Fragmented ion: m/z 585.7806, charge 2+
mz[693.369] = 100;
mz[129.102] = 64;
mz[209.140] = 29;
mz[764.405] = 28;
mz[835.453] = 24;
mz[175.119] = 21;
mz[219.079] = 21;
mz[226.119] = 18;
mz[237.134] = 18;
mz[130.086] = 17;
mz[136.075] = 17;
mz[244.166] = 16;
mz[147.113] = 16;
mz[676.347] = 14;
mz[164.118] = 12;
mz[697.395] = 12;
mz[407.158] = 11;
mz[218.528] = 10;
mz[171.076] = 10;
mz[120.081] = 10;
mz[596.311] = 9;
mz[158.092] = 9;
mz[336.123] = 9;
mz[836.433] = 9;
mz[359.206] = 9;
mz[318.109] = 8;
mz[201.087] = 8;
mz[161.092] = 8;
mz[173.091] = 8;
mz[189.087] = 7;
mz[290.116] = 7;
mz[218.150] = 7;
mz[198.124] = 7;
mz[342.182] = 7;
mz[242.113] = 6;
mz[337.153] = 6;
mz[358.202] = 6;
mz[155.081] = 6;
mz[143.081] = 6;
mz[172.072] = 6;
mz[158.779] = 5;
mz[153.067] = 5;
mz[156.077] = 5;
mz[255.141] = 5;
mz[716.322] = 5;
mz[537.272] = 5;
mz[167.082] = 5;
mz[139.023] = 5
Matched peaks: 158.092 y1-NH3, 161.092 a2, 171.076 b2-H2O, 175.119 y1, 189.087 b2, 290.116 internal M(+15.99)AA, 318.109 b3-H2O, 336.123 b3, 407.158 b4, 596.311 y5, 676.347 y6-NH3, 693.369 y6, 764.405 y7
Potential peptides:
  STM(+15.99)AAPPD(-18.01)NLR (85%)
  anything else (15%)
Mods: oxidation on M3 and dehydration on D8
Molecular formula: C48H79N15O17S
Mass error: -2.8 ppm

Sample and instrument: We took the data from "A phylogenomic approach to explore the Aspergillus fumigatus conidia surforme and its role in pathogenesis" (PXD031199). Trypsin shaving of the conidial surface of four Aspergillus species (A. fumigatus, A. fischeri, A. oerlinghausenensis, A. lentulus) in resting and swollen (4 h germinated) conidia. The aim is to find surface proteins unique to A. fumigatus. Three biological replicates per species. Sample details: material: conidial surface peptides (trypsin shaving); medium: potato dextrose agar. The digestion used trypsin. Mass spectrometer used: Q Exactive HF.